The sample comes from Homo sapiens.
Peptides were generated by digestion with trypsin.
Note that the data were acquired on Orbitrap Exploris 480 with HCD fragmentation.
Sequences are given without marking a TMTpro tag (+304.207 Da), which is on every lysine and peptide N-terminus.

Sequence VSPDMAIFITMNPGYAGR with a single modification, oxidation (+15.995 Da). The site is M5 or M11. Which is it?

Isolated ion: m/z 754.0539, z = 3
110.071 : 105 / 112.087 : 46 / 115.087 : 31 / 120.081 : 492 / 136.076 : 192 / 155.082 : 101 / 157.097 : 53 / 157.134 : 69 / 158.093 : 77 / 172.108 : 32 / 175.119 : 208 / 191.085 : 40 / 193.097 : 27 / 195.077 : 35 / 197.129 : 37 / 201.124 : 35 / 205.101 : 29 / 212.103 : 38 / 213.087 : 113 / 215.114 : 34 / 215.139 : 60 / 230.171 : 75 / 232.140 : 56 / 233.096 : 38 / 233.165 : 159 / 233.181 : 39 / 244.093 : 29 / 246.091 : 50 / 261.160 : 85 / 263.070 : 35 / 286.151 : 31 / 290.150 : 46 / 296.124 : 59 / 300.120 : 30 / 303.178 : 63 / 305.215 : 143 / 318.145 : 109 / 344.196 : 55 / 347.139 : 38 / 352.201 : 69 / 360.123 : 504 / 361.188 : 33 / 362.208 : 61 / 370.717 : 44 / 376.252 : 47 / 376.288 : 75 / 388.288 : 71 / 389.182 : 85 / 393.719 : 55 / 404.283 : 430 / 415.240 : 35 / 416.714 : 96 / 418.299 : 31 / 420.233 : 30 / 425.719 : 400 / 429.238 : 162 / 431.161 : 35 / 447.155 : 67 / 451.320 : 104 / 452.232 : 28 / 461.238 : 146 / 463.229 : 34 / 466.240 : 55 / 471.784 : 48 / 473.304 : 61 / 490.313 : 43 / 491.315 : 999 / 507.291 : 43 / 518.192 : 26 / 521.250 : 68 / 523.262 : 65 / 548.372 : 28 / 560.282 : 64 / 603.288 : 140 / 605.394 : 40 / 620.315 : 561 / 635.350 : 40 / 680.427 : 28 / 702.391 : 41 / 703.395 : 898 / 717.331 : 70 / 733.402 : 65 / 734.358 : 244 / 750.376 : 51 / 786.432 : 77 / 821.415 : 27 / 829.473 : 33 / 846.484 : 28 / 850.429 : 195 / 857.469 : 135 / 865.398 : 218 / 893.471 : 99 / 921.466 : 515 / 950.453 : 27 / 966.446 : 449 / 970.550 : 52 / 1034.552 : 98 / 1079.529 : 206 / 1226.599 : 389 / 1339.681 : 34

Localized to M5: VSPDM[+15.9949]AIFITMNPGYAGR. The site that agrees with b6 at 921.466, y9 at 966.446 and y11 at 1226.599 is M5 and not M11.

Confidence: high, 99%
Ions assigned: 491.315 = b2, 703.395 = b4, 620.315 = y6, 921.466 = b6, 360.123 = int PDM[+15.9949], 120.081 = Imm-F, 966.446 = y9, 404.283 = b1, 1226.599 = y11, 734.358 = y7, 865.398 = y8, 175.119 = y1, 1079.529 = y10, 850.429 = b5, 136.076 = Imm-Y, 233.165 = int IF-CO, 305.215 = tag ion, 603.288 = y6-NH3, 857.469 = b6-CH4SO, 213.087 = int PD, 318.145 = int PGY, 155.082 = int PG, 893.471 = a6, 1034.552 = b7, 261.160 = int IF, 389.182 = int PGYA, 786.432 = b5-CH4SO, 158.093 = y1-NH3, 376.288 = a1, 717.331 = y7-NH3, 447.155 = int SPDM[+15.9949], 523.262 = y5, 303.178 = y3, 362.208 = int FIT, 473.304 = b2-H2O, 215.139 = int IT, 232.140 = y2, 344.196 = int FIT-H2O, 466.240 = y4, 970.550 = b7-CH4SO, 246.091 = int MN, 112.087 = Imm-R-NH3, 347.139 = int TMN, 212.103 = int NP, 233.096 = int TM, 197.129 = int IT-H2O, 263.070 = int DM[+15.9949], 431.161 = int PDM[+15.9949]A, 215.114 = y2-NH3, 1339.681 = y12, 286.151 = y3-NH3, 300.120 = int SPD, 205.101 = int TM-CO